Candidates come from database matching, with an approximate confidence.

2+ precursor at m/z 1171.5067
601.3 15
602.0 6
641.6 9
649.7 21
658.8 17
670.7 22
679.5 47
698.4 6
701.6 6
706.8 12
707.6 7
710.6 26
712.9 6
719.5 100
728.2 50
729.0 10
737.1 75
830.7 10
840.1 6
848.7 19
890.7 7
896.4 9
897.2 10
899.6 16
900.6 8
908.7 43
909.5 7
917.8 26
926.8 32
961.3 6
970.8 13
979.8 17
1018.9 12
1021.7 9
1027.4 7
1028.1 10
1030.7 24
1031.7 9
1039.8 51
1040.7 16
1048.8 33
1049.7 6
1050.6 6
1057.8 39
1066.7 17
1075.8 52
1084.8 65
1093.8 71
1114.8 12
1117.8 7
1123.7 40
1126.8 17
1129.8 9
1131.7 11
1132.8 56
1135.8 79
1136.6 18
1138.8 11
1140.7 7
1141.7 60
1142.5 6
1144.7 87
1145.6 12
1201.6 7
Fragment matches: y_12^2 at 601.3, y_13^2 at 679.5, y_17^2 at 926.8, y_19^2 at 1057.8, y_12 at 1201.6
Peptide: [+42.0106]-ADFDTYDDRAYSSFGGGRGSR
Posterior probability: 90%
Theoretical neutral mass: 2340.9996 Da
Precursor mass error: -0.3 ppm
Matched intensity: 9%
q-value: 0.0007
Protein: Eukaryotic translation initiation factor 4H (Eif4h, Q5XI72)
Location: 2-22
Observed mass: 2340.999 Da
Order taken from the database: A1-D2, F3-D4, T5-D8, A10-R21

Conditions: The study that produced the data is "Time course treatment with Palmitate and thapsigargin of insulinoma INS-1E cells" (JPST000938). The sample analysed here came from Rattus rattus. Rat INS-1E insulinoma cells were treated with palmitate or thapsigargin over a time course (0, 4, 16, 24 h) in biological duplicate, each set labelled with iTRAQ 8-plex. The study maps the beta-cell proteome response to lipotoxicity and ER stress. Digest: trypsin. The fragmentation method was CID, and the measurements were made on LTQ Orbitrap Velos. Low-resolution MS/MS; allow 0.5 m/z on fragment masses.